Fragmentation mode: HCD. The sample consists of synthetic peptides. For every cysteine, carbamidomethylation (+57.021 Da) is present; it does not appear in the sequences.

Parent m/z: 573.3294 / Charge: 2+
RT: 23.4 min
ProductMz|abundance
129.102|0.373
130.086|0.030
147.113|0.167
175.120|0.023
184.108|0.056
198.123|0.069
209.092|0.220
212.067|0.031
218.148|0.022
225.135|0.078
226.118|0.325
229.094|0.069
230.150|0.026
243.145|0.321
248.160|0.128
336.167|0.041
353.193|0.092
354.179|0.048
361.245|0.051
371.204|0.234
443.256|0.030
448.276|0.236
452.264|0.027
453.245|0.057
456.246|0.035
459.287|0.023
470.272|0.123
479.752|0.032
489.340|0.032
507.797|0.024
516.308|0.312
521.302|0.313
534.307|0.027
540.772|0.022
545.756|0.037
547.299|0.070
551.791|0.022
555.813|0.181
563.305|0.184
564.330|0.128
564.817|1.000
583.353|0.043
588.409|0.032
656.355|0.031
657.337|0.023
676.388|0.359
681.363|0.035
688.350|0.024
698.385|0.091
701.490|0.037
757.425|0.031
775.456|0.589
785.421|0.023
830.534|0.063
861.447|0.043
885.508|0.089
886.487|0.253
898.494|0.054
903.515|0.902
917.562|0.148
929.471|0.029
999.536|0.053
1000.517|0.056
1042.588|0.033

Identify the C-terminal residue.
Lysine, written K.

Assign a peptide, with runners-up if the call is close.
NKQVIDSLTK
Assignment confidence: high, 99%

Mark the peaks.
564.817 (parent-NH3^2+) | 903.515 (y8) | 775.456 (y7) | 129.102 (y1-H2O) | 676.388 (y6) | 226.118 (b2-NH3) | 243.145 (b2) | 516.308 (y9^2+) | 886.487 (y8-NH3) | 448.276 (y4) | 371.204 (b3) | 563.305 (y5) | 147.113 (y1) | 248.160 (y2) | 564.330 (parent-H2O^2+) | 470.272 (b4) | 353.193 (b3-H2O) | 698.385 (b6) | 885.508 (y8-H2O) | 225.135 (b2-H2O) | 453.245 (b4-NH3) | 898.494 (b8) | 361.245 (y3) | 354.179 (b3-NH3) | 583.353 (b5) | 681.363 (b6-NH3) | 456.246 (internal QVID) | 757.425 (a7) | 443.256 (y8-H2O^2+) | 130.086 (y1-NH3) | 452.264 (y8^2+) | 230.150 (y2-H2O) | 507.797 (y9-NH3^2+) | 785.421 (b7)
Probably mixed in: NNSELVKTLK [z=2] - 229.094 (b2) | 489.340 (y4) | 588.409 (y5) | 701.490 (y6) | 830.534 (y7) | 917.562 (y8)